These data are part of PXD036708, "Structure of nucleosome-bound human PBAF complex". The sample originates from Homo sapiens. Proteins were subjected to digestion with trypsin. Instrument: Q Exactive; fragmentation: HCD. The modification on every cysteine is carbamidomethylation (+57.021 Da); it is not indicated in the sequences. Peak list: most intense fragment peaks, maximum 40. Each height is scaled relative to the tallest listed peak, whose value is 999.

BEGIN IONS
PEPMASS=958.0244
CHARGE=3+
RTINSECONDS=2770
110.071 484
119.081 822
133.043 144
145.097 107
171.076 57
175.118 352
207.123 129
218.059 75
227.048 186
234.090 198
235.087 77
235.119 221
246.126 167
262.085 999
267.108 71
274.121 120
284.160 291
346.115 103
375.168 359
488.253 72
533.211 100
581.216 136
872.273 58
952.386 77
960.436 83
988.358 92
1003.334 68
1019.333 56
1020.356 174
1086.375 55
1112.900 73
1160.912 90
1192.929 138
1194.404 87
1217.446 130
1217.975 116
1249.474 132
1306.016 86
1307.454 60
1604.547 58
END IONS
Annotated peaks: y1+ +R at 175.12, y4+ +MCD at 581.22, y7+ +FCD at 1003.33, y15++ at 1020.36, y17++ +GQ at 1112.90, b2+ +TC at 262.09, b3+ +I at 375.17, b4+ +I at 488.25, y8-CH4SO+ at 1086.38, y12-CH4SO+ at 1604.55, y15-CH4SO++ at 988.36, a2+ at 234.09, PH-CO internal at 207.12, CG internal at 218.06, PH internal at 235.12, CI-CO internal at 246.13, HE internal at 267.11, CI internal at 274.12, CGQ internal at 346.12, HHEE internal at 533.21, imm(H) at 110.07, imm(C(cam)) at 133.04
Interpretation: TCIICGQPHHEEEMM[+15.9949]FCDMCDR [50%] or TCIICGQPHHEEEM[+15.9949]MFCDMCDR [35%] or something unlisted [15%]
The fragments leave the site open.
From protein: PHD finger protein 10 (PHF10, Q8WUB8); Observed mass: 2871.051 Da